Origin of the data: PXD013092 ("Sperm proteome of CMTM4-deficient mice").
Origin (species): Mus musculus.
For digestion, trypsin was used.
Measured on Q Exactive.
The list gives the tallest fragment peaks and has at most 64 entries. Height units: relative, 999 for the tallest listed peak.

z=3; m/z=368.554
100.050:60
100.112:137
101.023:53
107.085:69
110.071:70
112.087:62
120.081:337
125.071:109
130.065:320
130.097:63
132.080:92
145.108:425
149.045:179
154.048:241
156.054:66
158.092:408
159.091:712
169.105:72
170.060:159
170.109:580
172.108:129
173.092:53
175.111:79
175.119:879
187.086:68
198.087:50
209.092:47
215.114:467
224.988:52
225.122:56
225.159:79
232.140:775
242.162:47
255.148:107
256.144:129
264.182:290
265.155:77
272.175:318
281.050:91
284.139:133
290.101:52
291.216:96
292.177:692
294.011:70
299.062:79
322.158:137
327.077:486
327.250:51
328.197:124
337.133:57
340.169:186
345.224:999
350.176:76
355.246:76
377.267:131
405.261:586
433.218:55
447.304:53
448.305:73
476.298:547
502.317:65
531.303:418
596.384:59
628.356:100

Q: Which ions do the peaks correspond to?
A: 112.087 immonium R-NH3; 120.081 immonium F; 145.108 whole tag; 158.092 y1-NH3; 159.091 immonium W; 175.119 y1; 215.114 y2-NH3; 232.140 y2; 256.144 int. PW-CO; 264.182 a1; 284.139 int. PW; 292.177 b1; 328.197 y3-NH3; 345.224 y3; 377.267 a2; 405.261 b2; 448.305 a3; 476.298 b3; 531.303 y4; 628.356 y5

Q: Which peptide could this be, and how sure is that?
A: [iTRAQ4plex]-FLAPWIGR (confidence 0.99)

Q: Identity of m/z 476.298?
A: Identity of m/z 476.298: b3 - the first 3 residues (FLA), charge 1+.

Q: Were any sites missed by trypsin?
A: The peptide contains none.

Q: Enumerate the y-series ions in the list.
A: y1, y2, y3, y4 and y5.